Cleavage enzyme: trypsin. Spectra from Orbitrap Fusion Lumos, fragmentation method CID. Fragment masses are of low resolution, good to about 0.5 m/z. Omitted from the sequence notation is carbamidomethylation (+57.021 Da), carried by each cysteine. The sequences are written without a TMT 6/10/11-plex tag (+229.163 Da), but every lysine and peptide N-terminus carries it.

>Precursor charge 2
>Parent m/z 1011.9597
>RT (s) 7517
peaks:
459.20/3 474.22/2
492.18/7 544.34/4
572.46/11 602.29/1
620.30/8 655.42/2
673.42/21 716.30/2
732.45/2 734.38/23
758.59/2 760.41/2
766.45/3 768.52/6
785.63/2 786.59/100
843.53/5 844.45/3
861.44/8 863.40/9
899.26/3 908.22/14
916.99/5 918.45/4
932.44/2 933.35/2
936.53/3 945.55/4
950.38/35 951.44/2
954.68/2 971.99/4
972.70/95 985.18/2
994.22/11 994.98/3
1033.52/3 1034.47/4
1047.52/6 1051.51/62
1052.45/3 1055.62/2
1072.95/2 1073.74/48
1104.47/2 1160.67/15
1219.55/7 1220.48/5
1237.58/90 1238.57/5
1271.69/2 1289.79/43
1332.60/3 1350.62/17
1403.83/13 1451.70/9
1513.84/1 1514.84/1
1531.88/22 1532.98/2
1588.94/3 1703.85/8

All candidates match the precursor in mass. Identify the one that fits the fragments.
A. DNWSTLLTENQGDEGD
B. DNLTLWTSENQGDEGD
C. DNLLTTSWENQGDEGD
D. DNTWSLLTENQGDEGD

Candidate B.

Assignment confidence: 0.99
Fragment ions: y5-H2O = 474.22; y5 = 492.18; a3 = 544.34; b3 = 572.46; y6-H2O = 602.29; y6 = 620.30; b4 = 673.42; y7 = 734.38; a5 = 758.59; b5-H2O = 768.52; b5 = 786.59; y8 = 863.40; y9-H2O = 932.44; y9 = 950.38; y9 isotope = 951.44; b6-H2O = 954.68; b6 = 972.70; y10-H2O = 1033.52; y10-NH3 = 1034.47; y10 = 1051.51; y10 isotope = 1052.45; b7-H2O = 1055.62; b7 = 1073.74; b8 = 1160.67; y11-H2O = 1219.55; y11 = 1237.58; y11 isotope = 1238.57; b9-H2O = 1271.69; b9 = 1289.79; y12-H2O = 1332.60; y12 = 1350.62; b10 = 1403.83; y13 = 1451.70; b11-H2O = 1513.84; b11 = 1531.88; b11 isotope = 1532.98; b12 = 1588.94; b13 = 1703.85